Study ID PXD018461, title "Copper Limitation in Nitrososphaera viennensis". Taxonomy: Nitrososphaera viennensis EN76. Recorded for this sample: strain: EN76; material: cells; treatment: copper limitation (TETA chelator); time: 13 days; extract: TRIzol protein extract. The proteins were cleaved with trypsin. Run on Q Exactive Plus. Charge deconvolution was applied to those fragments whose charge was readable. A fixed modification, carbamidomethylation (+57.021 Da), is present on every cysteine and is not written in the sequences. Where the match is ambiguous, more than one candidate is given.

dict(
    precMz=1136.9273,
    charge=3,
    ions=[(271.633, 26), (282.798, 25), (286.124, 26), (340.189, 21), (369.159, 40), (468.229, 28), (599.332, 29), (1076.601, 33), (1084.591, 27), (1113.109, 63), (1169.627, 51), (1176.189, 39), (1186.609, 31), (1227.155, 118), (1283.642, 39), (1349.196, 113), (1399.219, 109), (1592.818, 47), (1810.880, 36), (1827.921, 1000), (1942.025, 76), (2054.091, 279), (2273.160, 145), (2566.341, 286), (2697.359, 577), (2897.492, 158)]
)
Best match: LLGPMTVMNNNGILLPPIAEEDEVQFLRER 60%
Measured neutral mass: 3407.760 Da
Assignments: [(1076.601, "y8"), (1827.921, "y15"), (2054.091, "y17"), (1169.627, "y20++"), (2566.341, "y22"), (1283.642, "y22++"), (2697.359, "y23"), (1349.196, "y23++"), (2897.492, "y25"), (1810.880, "y15-NH3"), (286.124, "internal GPM")]